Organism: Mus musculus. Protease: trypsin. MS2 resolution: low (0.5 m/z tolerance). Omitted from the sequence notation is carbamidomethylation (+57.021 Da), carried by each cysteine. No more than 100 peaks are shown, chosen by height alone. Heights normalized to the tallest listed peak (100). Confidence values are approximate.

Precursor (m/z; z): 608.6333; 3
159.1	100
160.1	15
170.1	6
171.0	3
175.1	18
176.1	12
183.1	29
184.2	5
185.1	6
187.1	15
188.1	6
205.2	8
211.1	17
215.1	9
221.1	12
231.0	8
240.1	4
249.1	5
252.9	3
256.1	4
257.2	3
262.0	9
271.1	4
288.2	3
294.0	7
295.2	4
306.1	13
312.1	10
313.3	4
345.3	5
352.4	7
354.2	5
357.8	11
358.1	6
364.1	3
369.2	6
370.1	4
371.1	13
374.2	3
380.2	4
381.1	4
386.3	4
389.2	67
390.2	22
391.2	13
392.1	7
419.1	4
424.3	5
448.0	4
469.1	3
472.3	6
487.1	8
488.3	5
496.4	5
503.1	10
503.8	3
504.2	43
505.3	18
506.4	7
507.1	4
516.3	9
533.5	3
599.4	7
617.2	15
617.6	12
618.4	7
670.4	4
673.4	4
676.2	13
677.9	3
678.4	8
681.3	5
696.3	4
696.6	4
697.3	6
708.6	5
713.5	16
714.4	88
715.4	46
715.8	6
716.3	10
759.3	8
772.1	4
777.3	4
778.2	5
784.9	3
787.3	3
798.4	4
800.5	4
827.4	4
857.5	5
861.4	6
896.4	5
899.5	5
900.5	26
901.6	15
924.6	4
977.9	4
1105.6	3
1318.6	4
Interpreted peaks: y1 +R = 175.1, y2 +L = 288.2, y3 +T = 389.2, y4 +N[Deamidated] = 504.2, y5 +I = 617.2, y6 +P = 714.4, y6 2+ = 357.8, y7 +W = 900.5, y11 = 1318.6, b2 +FT = 249.1, b3 2+ +C = 205.2, y2-NH3 = 271.1, y3-H2O = 371.1, y5-H2O = 599.4, b2-H2O = 231.0, b7-H2O = 759.3, a2 = 221.1, imm. W = 159.1, y3 isotope = 390.2, y4 isotope = 505.3, y6 isotope = 715.4, y7 isotope = 901.6
Ranked matches:
1) FTCPLTGM[Oxidation]WPIN[Deamidated]TLR | high
PTMs: oxidation on M8 and deamidation on N12; Error: +1.9 ppm; Cleavages seen: 10 of 14; Measured neutral mass: 1822.878 Da